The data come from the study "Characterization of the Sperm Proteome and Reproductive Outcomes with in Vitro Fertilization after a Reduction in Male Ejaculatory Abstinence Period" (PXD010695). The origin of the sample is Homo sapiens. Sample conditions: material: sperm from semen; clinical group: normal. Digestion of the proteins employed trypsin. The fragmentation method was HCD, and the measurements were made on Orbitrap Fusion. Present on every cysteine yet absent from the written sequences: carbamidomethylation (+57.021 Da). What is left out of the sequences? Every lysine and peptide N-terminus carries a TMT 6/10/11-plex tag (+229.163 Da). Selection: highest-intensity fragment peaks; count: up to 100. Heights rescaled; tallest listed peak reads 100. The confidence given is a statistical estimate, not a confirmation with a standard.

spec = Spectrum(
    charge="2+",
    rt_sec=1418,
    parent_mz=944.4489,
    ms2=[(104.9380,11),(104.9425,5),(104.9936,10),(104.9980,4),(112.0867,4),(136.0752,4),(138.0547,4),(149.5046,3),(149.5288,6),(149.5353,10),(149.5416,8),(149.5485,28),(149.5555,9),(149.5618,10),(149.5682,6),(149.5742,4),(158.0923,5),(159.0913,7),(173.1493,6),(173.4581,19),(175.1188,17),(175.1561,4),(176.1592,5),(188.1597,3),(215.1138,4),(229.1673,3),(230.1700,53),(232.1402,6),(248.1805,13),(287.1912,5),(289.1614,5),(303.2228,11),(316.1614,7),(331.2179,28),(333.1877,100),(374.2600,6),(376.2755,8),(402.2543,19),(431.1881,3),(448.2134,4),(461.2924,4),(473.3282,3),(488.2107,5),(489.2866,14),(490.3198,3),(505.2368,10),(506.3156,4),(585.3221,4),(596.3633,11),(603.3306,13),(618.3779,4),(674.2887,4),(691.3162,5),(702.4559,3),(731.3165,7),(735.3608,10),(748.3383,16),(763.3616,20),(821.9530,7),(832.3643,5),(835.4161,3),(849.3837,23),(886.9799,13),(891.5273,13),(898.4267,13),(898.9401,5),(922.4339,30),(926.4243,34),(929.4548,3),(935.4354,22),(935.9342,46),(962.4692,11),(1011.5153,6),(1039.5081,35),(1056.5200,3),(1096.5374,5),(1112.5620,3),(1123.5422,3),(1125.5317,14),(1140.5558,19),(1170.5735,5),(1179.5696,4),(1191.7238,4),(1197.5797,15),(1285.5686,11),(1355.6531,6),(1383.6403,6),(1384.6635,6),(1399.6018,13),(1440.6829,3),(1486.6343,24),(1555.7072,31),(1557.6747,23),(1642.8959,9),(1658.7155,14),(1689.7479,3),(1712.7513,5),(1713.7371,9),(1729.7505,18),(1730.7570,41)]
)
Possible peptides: {"TASNCYITGWGDTGR": "secure"}
Formula: C77[13C]4H123N22[15N]O27S
Calculated monoisotopic mass: 1886.8784 Da
Error: +2.6 ppm
Bonds covered: 14 of 14
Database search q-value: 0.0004
From protein: Neurotrypsin (PRSS12, P56730)
Position in protein: 761-775
Organism: Homo sapiens
Observed mass: 1886.883 Da
Order taken from the database: none
Peaks accounted for:
- 112.0867: immonium R-NH3
- 136.0752: immonium Y
- 158.0923: y1-NH3
- 159.0913: immonium W
- 175.1188: y1
- 215.1138: y2-NH3
- 230.1700: whole tag
- 232.1402: y2
- 303.2228: a1
- 316.1614: y3-NH3
- 331.2179: b1
- 333.1877: y3
- 374.2600: a2
- 402.2543: b2
- 431.1881: y4-NH3
- 448.2134: y4
- 461.2924: a3
- 488.2107: y5-NH3
- 489.2866: b3
- 505.2368: y5
- 585.3221: b4-H2O
- 603.3306: b4
- 674.2887: y6-NH3
- 691.3162: y6
- 731.3165: y7-NH3
- 735.3608: a5
- 748.3383: y7
- 763.3616: b5
- 832.3643: y8-NH3
- 849.3837: y8
- 898.4267: a6
- 926.4243: b6
- 935.4354: precursor-H2O++
- 935.9342: precursor-NH3++
- 962.4692: y9
- 1011.5153: a7
- 1039.5081: b7
- 1112.5620: a8
- 1125.5317: y10
- 1140.5558: b8
- 1179.5696: b9-H2O
- 1197.5797: b9
- 1285.5686: y11
- 1399.6018: y12
- 1440.6829: b11
- 1486.6343: y13
- 1555.7072: b12
- 1557.6747: y14